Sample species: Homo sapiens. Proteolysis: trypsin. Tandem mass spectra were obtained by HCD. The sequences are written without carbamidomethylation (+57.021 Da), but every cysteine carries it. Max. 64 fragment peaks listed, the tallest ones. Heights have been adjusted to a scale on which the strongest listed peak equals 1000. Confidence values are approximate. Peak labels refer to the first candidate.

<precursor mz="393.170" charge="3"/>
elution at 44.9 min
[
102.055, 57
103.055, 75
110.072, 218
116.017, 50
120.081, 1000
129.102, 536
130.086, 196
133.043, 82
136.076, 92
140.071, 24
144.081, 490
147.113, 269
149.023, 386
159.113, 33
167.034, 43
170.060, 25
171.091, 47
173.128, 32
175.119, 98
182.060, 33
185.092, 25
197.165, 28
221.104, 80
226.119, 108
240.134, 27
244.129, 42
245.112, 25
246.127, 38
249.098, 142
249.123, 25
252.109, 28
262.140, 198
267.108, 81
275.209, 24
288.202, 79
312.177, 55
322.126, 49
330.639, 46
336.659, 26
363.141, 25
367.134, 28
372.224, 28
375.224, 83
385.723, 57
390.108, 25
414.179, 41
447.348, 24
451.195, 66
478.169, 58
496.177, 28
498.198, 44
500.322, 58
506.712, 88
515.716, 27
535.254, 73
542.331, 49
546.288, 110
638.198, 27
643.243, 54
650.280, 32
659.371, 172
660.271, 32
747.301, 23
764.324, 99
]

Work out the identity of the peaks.
ion	m/z
y1	147.113
y2	262.140
y3	375.224
y4	535.254
y5	650.280
y6	764.324
y7^2	451.195
y8^2	515.716
b3	414.179
b5	643.243
b5^2	322.126
y1-H2O	129.102
y1-NH3	130.086
y2-H2O	244.129
y2-NH3	245.112
y6-NH3	747.301
y8-H2O^2	506.712
a2	249.123
internal-EH-H2O	249.098
internal-HN	252.109
internal-EH	267.108
internal-HND	367.134
internal-NDC	390.108
internal-EHND	496.177
immonium E	102.055
immonium H	110.072
immonium F	120.081
immonium C(cam)	133.043

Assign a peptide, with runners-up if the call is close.
1) FEHNDCLDK (very strong)

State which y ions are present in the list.
y1, y2, y3, y4, y5, y6, y7 and y8.

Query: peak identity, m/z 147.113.
Assignment for m/z 147.113: y1, i.e. the last residue (K), charge 1+.